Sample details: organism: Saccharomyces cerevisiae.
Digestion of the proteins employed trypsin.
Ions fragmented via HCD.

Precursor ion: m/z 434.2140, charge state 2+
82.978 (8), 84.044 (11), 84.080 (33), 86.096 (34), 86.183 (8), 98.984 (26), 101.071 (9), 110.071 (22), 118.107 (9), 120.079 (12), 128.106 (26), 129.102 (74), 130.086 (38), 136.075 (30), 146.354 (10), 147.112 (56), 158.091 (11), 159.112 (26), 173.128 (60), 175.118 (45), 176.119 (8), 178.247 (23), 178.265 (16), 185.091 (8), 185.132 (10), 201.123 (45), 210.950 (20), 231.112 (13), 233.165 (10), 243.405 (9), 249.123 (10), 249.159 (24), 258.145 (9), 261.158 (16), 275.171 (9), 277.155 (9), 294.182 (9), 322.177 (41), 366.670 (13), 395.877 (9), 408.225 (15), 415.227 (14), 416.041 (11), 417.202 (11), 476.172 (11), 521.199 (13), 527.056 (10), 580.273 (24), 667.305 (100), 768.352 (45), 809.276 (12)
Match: VTSGDNFK
How sure: 99%
Modifications: none | Error: +0.1 ppm | Intensity explained: 46% | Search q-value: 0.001 | Measured neutral mass: 866.413 Da | Order not shown by the fragments: G4-D5
Marked peaks: [(147.112, "y1"), (294.182, "y2"), (408.225, "y3"), (580.273, "y5"), (667.305, "y6"), (768.352, "y7"), (201.123, "b2"), (129.102, "y1-H2O"), (130.086, "y1-NH3"), (277.155, "y2-NH3"), (173.128, "a2"), (84.080, "K-NH3 immonium"), (120.079, "F immonium")]